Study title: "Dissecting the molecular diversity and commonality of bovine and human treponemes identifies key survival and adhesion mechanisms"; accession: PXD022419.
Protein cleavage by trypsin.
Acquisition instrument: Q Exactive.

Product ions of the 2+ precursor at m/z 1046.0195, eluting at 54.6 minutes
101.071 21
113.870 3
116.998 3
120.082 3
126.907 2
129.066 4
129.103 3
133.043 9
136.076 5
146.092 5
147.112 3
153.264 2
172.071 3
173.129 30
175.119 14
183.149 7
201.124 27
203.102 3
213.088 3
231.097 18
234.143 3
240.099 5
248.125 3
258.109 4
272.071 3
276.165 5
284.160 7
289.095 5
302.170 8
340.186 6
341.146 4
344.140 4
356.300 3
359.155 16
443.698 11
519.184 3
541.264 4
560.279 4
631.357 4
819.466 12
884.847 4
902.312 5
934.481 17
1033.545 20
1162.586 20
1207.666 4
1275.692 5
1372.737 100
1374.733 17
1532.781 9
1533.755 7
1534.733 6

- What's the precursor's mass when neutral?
  The calculation (m/z − 1.00728) × 2 returns 2090.024 Da.

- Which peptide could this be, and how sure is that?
  1. TVTEQC(+57.02)PIEVDEVTTLTR, 0.99

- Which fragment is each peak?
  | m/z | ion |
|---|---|
| 175.119 | y1 +R |
| 276.165 | y2 +T |
| 819.466 | y7 |
| 934.481 | y8 +D |
| 1033.545 | y9 +V |
| 1162.586 | y10 +E |
| 1275.692 | y11 +I |
| 1372.737 | y12 +P |
| 1532.781 | y13 +C(+57.02) |
| 201.124 | b2 +TV |
| 302.170 | b3 +T |
| 284.160 | b3-H2O |
| 541.264 | b5-H2O |
| 173.129 | a2 |
| 203.102 | int TT |
| 213.088 | int TE-H2O |
| 231.097 | int TE |
| 240.099 | int EQ-H2O |
| 258.109 | int EQ |
| 289.095 | int QC(+57.02) |
| 340.186 | int PIE |
| 341.146 | int TEQ-H2O |
| 359.155 | int TEQ |
| 519.184 | int TEQC(+57.02) |
| 101.071 | Q immonium |
| 133.043 | C(cam) immonium |